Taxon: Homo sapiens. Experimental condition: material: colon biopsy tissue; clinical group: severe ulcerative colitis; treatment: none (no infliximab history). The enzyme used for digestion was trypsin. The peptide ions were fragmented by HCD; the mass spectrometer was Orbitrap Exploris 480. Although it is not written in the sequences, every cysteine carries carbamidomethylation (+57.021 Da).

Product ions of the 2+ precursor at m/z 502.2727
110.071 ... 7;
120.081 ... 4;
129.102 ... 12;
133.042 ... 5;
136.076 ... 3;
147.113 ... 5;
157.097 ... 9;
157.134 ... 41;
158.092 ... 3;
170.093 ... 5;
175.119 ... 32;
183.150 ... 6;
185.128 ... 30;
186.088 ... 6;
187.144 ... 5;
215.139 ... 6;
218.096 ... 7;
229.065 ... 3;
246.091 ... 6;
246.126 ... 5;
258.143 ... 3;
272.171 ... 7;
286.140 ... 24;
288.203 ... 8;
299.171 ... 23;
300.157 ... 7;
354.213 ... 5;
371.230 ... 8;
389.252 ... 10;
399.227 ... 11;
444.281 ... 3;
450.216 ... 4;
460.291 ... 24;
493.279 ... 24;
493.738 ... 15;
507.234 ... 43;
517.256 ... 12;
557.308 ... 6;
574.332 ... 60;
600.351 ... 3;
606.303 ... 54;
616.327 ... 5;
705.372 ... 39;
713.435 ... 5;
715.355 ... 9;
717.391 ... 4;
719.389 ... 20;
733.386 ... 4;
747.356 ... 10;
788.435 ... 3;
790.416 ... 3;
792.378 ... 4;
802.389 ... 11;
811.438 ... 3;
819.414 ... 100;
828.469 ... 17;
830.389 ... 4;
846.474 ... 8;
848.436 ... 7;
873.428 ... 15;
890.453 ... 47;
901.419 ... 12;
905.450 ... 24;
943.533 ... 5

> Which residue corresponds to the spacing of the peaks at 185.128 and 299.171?
Spacing 114.043 -> asparagine (N), residue mass 114.043.

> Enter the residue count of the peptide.
Its length is 9 residues.

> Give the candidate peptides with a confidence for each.
LANMNATIR
Posterior probability: 99%

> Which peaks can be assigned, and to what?
157.134 a2 | 158.092 y1-NH3 | 175.119 y1 | 185.128 b2 | 186.088 int(AN) | 187.144 int(TI-CO) | 215.139 int(TI) | 218.096 int(NM-CO) | 246.091 int(NM) | 288.203 y2 | 299.171 b3 | 389.252 y3 | 460.291 y4 | 557.308 y5-NH3 | 574.332 y5 | 705.372 y6 | 802.389 y7-NH3 | 819.414 y7 | 873.428 y8-NH3 | 890.453 y8

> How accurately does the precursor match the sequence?
m/z calculated: 502.2713. Resulting error: +2.8 ppm.

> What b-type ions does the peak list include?
b2 and b3.

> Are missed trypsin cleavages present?
None.